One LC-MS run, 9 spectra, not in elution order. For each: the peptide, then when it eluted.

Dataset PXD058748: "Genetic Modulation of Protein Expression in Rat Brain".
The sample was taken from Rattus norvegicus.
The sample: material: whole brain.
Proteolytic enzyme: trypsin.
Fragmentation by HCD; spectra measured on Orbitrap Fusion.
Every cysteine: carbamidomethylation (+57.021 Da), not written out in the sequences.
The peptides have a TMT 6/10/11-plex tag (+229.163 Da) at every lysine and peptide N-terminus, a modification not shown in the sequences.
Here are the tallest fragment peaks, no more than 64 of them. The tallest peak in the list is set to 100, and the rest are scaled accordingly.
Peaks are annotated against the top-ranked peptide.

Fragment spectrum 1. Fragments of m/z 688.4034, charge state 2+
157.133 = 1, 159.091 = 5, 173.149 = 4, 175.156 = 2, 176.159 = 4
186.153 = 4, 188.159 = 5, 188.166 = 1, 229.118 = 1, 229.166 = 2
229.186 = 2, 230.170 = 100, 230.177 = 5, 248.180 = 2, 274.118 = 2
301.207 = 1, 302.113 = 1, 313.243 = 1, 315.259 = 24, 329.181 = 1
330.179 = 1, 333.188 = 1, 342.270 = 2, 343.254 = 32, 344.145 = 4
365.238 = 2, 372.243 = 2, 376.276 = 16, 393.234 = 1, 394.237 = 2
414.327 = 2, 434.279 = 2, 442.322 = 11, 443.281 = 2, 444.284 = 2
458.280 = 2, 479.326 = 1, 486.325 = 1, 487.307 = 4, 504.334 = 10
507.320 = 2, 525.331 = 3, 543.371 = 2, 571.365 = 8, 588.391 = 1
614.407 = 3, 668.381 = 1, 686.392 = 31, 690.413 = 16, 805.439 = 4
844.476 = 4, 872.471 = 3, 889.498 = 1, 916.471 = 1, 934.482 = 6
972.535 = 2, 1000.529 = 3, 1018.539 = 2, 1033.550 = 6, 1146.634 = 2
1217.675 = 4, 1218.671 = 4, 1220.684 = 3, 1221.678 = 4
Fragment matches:
ion	m/z
y1+	376.276
y2+	504.334
y3+	690.413
y4+	805.439
y5+	934.482
y6+	1033.550
b1+	343.254
b2+	442.322
b3+	571.365
b4+	686.392
b5+	872.471
b6+	1000.529
y2-H2O+	486.325
y2-NH3+	487.307
y5-H2O+	916.471
b4-H2O+	668.381
a1+	315.259
a2+	414.327
a3+	543.371
a5+	844.476
a6+	972.535
internal VE	229.118
internal DW-CO	274.118
internal DW	302.113
internal VED	344.145
immonium W	159.091
cleaved tag	230.170
Peptide matches:
1. IVEDWQK (high)
tR = 34.3 min

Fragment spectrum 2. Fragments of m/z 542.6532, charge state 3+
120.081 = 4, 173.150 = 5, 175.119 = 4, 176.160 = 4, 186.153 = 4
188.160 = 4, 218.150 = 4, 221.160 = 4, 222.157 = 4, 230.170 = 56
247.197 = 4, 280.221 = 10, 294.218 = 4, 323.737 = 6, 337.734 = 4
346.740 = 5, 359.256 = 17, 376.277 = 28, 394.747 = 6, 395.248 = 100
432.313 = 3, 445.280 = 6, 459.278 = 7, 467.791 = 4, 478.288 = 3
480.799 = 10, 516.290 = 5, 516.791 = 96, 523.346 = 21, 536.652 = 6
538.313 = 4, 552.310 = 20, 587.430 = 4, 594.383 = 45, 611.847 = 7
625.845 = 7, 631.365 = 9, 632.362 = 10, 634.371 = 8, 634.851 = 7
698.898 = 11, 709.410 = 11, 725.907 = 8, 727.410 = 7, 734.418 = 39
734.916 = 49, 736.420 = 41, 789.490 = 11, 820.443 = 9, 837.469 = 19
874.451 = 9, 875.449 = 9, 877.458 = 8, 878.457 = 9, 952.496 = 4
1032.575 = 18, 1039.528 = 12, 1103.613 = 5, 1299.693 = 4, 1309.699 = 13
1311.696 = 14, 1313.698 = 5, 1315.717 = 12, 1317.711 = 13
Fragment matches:
ion	m/z
y1+	376.277
y2+	523.346
y3+	594.383
y4+	709.410
y5+	837.469
y6+	952.496
y7+	1039.528
b1+	587.430
b1++	294.218
b2++	337.734
b3+	789.490
b3++	395.248
b4++	459.278
b5+	1032.575
b5++	516.791
b6+	1103.613
b6++	552.310
b7++	625.845
y5-NH3+	820.443
precursor-H2O+++	536.652
immonium F	120.081
cleaved tag	230.170
Peptide matches:
1. KSDQDAFK (high)
tR = 18.6 min

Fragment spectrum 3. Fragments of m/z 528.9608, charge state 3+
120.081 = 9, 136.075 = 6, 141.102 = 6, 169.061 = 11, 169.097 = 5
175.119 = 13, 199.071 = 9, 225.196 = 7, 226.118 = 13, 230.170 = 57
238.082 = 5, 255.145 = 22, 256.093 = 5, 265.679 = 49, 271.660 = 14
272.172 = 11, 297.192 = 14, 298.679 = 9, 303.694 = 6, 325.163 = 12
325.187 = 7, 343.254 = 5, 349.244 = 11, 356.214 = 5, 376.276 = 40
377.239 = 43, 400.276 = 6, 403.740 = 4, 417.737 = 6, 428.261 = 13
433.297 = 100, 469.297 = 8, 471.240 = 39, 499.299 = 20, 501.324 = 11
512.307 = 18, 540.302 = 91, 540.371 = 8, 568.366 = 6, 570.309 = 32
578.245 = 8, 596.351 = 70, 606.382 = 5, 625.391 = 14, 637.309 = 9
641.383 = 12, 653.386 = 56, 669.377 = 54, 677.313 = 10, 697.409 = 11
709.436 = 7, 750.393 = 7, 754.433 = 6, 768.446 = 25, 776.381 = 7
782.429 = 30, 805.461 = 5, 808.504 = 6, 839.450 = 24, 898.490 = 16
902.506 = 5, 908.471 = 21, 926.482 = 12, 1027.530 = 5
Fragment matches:
ion	m/z
y1+	376.276
y2+	433.297
y3++	265.679
b1+	377.239
b2+	540.302
b3+	653.386
b4+	782.429
b5+	839.450
b6+	926.482
y4-H2O+	641.383
b6-H2O+	908.471
a1+	349.244
a2+	512.307
a3+	625.391
a4+	754.433
a6+	898.490
immonium F	120.081
immonium Y	136.075
cleaved tag	230.170
Peptide matches:
1. FYIEGSEPGK (high)
tR = 34.8 min

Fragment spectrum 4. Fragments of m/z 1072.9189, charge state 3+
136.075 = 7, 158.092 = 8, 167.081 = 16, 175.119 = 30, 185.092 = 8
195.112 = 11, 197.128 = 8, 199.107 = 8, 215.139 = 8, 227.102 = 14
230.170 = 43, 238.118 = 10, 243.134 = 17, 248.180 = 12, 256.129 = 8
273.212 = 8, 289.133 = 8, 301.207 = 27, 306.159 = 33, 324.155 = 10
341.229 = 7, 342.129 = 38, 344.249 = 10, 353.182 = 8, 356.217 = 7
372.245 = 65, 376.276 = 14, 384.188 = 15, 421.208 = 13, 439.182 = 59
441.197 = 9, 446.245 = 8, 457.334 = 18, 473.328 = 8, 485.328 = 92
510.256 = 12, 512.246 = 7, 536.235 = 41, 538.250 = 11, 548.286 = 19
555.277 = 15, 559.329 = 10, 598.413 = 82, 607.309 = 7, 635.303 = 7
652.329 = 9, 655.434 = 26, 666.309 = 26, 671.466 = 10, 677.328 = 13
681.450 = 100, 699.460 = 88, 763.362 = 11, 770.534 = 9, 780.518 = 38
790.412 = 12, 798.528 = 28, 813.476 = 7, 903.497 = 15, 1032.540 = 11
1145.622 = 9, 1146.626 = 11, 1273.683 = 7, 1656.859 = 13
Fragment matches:
ion	m/z
y1+	175.119
y2+	306.159
y4+	548.286
y5+	677.328
y6+	790.412
y7+	903.497
y8+	1032.540
y9+	1145.622
y10+	1273.683
y14+	1656.859
b1+	301.207
b2+	372.245
b3+	485.328
b4+	598.413
b5+	699.460
b6+	798.528
y1-NH3+	158.092
y2-NH3+	289.133
b5-H2O+	681.450
b6-H2O+	780.518
a1+	273.212
a2+	344.249
a3+	457.334
a5+	671.466
a6+	770.534
internal PS-H2O	167.081
internal PS	185.092
internal PP	195.112
internal VP	197.128
internal PE-CO	199.107
internal LT	215.139
internal PE	227.102
internal PSA-H2O	238.118
internal LE	243.134
internal PSA	256.129
internal PPE	324.155
internal PED	342.129
internal LEL	356.217
internal QPSA	384.188
internal PPPE	421.208
internal PPED	439.182
internal PEDV	441.197
internal PSAQQ	512.246
internal PPPED	536.235
internal PPEDV	538.250
internal PPPEDV	635.303
internal PPEDVQ	666.309
cleaved tag	230.170
y9+ isotope	1146.626
Peptide matches:
1. AAILTVPPPEDVQPSAQQLELLELEMR (high)
tR = 62.5 min

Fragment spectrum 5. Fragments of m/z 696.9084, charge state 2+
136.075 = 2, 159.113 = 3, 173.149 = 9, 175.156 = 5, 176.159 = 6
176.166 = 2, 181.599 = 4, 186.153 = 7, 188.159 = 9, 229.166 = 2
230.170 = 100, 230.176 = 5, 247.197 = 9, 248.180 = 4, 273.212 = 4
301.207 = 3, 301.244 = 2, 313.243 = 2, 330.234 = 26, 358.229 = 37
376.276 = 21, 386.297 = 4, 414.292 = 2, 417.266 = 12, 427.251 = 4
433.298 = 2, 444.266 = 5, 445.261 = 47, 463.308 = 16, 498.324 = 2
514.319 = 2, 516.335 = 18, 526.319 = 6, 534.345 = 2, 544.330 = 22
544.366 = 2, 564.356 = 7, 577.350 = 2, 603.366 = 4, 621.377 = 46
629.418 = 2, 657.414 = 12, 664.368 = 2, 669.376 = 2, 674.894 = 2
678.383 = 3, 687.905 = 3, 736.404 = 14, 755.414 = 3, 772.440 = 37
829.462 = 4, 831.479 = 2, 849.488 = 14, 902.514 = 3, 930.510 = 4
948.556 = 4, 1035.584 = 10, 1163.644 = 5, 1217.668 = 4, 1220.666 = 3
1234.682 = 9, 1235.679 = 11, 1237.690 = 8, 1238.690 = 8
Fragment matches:
ion	m/z
y1+	376.276
y2+	463.308
y3+	564.356
y4+	621.377
y5+	736.404
y6+	849.488
y7+	948.556
y8+	1035.584
b1+	358.229
b2+	445.261
b3+	544.330
b4+	657.414
b5+	772.440
b6+	829.462
b7+	930.510
y4-H2O+	603.366
y6-H2O+	831.479
b2-H2O+	427.251
b3-H2O+	526.319
b5-NH3+	755.414
a1+	330.234
a2+	417.266
a3+	516.335
a4+	629.418
a7+	902.514
precursor-H2O++	687.905
cleaved tag	230.170
Peptide matches:
1. QSVLDGTSK (high)
tR = 22.6 min

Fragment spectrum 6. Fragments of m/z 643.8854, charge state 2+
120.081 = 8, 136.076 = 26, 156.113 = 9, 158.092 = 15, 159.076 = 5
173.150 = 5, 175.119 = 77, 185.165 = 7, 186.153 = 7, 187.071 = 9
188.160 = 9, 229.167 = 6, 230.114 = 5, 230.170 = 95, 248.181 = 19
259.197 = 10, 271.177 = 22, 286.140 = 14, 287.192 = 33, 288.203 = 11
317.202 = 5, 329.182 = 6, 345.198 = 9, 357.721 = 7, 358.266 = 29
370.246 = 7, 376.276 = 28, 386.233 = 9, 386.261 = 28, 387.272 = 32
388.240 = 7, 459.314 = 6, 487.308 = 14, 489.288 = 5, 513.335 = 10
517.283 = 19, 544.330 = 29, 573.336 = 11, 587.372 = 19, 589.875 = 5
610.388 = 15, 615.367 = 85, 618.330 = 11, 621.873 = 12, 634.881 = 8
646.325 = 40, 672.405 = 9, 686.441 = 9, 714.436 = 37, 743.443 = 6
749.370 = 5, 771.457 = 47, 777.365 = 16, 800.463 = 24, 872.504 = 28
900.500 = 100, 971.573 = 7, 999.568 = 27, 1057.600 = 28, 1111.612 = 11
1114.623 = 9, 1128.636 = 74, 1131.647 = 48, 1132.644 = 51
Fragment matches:
ion	m/z
y1+	175.119
y2+	288.203
y3+	387.272
y5+	573.336
y6+	672.405
y7+	743.443
y8+	800.463
b1+	287.192
b2+	386.261
b3+	487.308
b4+	544.330
b5+	615.367
b6+	714.436
b7+	771.457
b8+	900.500
b9+	999.568
y1-NH3+	158.092
y2-NH3+	271.177
y3-NH3+	370.246
a1+	259.197
a2+	358.266
a3+	459.314
a5+	587.372
a6+	686.441
a8+	872.504
a9+	971.573
precursor-H2O++	634.881
internal TG	159.076
internal GE	187.071
internal TGA	230.114
internal VGE	286.140
internal VTGA	329.182
cleaved tag	230.170
Peptide matches:
1. GVTGAVGEVLR (high)
tR = 33.4 min

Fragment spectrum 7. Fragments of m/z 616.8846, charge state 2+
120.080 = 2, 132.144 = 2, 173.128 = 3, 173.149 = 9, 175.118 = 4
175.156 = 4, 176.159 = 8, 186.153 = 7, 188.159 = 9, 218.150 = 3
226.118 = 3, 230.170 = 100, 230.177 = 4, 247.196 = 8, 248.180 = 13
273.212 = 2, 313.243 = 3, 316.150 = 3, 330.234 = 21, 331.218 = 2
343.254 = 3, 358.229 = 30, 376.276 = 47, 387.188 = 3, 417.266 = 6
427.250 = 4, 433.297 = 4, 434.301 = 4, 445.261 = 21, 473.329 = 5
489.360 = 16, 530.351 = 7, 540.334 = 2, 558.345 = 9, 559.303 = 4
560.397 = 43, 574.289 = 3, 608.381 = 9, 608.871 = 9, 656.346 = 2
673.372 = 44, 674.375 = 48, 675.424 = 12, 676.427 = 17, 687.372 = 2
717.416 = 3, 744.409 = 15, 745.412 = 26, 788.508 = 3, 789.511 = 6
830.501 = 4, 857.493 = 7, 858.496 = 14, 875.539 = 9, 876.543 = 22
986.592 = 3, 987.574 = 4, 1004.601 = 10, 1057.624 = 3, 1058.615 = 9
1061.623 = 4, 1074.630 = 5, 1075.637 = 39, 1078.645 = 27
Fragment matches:
ion	m/z
y1+	376.276
y2+	489.360
y3+	560.397
y4+	675.424
y5+	788.508
y6+	875.539
b1+	358.229
b2+	445.261
b3+	558.345
b4+	673.372
b5+	744.409
b6+	857.493
b2-H2O+	427.250
b3-H2O+	540.334
b4-NH3+	656.346
a1+	330.234
a2+	417.266
a3+	530.351
internal SID	316.150
internal SIDA	387.188
cleaved tag	230.170
Peptide matches:
1. QSIDALK (high)
tR = 26.7 min

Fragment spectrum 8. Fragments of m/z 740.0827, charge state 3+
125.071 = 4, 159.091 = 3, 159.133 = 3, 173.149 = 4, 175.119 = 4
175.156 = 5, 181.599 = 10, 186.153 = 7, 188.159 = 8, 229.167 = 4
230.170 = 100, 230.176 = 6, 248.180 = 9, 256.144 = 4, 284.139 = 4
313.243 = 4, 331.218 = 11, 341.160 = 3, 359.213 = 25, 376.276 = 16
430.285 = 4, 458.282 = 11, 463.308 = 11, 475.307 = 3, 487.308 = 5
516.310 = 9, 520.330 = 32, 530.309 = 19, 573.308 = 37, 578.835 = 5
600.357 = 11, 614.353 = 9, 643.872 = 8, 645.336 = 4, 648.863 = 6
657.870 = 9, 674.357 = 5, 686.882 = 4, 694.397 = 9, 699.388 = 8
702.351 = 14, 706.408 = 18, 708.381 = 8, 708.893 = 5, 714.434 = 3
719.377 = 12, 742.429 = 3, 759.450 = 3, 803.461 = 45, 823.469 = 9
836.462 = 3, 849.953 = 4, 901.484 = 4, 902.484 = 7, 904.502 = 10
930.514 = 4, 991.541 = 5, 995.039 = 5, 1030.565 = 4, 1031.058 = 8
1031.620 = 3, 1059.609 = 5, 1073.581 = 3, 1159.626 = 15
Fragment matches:
ion	m/z
y1+	376.276
y2+	463.308
y3+	520.330
y4+	706.408
y5+	803.461
y6+	904.502
y7+	991.541
y9+	1159.626
y11++	823.469
y13++	930.514
b1+	359.213
b2+	458.282
b3+	573.308
b4+	702.351
b5+	1059.609
b5++	530.309
b6++	578.835
b7++	614.353
b8++	657.870
b11++	849.953
b8-H2O++	648.863
b9-H2O++	699.388
a1+	331.218
a2+	430.285
a4+	674.357
a5+	1031.620
internal PW-CO	256.144
internal PW	284.139
internal PWG	341.160
internal EK	487.308
immonium W	159.091
cleaved tag	230.170
Peptide matches:
1. EVDEKPASTPWGSK (high)
tR = 29.4 min

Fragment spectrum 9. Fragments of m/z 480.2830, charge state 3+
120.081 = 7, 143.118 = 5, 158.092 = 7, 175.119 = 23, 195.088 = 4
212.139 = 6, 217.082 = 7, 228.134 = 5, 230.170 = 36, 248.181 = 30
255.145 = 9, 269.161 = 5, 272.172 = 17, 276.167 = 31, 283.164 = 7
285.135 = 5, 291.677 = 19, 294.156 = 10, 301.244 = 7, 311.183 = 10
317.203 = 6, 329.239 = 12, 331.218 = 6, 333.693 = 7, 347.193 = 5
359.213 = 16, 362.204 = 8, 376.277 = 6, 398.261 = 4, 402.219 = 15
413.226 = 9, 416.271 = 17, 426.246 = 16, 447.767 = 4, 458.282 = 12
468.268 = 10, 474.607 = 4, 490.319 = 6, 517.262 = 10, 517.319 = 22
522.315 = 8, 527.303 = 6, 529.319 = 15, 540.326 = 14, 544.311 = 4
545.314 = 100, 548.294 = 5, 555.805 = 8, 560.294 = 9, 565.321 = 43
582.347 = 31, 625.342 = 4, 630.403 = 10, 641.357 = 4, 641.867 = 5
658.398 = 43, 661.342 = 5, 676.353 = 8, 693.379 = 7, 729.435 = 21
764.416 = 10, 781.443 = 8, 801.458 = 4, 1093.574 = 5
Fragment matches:
ion	m/z
y1+	175.119
y2+	272.172
y5+	582.347
y5++	291.677
y7+	781.443
y8++	447.767
y10++	555.805
b1+	329.239
b2+	416.271
b3+	545.314
b4+	658.398
b5+	729.435
y1-NH3+	158.092
y2-NH3+	255.145
y4-NH3+	468.268
y5-NH3+	565.321
y5-NH3++	283.164
y6-NH3+	693.379
y6-NH3++	347.193
y7-NH3+	764.416
y10-NH3+	1093.574
b2-H2O+	398.261
b3-H2O+	527.303
a1+	301.244
a3+	517.319
a4+	630.403
precursor-NH3+++	474.607
internal SE	217.082
internal PGR	311.183
cleaved tag	230.170
Peptide matches:
1. VSEIAQPGRPR (high)
tR = 16.0 min